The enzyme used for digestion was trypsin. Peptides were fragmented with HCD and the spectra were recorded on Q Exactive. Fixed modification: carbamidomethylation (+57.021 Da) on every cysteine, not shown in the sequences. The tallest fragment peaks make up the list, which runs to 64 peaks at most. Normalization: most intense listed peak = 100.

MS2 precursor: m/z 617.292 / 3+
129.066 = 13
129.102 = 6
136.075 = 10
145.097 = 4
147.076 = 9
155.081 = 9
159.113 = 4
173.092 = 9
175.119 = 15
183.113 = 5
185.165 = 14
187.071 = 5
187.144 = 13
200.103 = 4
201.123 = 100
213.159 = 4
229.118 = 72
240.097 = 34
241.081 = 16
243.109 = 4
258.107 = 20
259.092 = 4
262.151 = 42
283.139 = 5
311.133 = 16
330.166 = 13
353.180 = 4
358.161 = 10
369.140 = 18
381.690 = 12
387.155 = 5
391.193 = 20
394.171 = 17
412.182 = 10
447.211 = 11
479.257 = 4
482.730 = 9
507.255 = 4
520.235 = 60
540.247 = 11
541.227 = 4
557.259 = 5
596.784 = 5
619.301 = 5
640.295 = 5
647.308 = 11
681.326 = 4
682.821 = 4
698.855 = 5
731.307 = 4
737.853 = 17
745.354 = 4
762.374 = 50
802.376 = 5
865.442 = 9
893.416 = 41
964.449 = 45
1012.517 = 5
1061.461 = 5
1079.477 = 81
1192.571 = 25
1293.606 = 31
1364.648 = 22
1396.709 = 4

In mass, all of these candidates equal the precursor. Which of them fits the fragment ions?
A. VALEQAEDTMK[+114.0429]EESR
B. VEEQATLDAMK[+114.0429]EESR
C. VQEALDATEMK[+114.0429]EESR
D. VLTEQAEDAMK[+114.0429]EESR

B, namely VEEQATLDAMK[+114.0429]EESR. Count the b and y ions that match: 8 for A, 21 for B, 8 for C and 14 for D.

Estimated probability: 99%
Marked peaks:
ion	m/z
y1	175.12
y2	262.15
y3	391.19
y4	520.24
y5	762.37
y5++	381.69
y6	893.42
y6++	447.21
y7	964.45
y7++	482.73
y8	1079.48
y8++	540.25
y9	1192.57
y9++	596.78
y10	1293.61
y10++	647.31
y11	1364.65
y11++	682.82
b2	229.12
b3	358.16
b5	557.26
y8-H2O	1061.46
y12-H2O++	737.85
y13-H2O++	802.38
b6-H2O	640.30
a2	201.12
a3	330.17
int AT-CO	145.10
int AT-H2O	155.08
int AT	173.09
int DA	187.07
int QA	200.10
int EQ-H2O	240.10
int EE-H2O	241.08
int EQ	258.11
int EE	259.09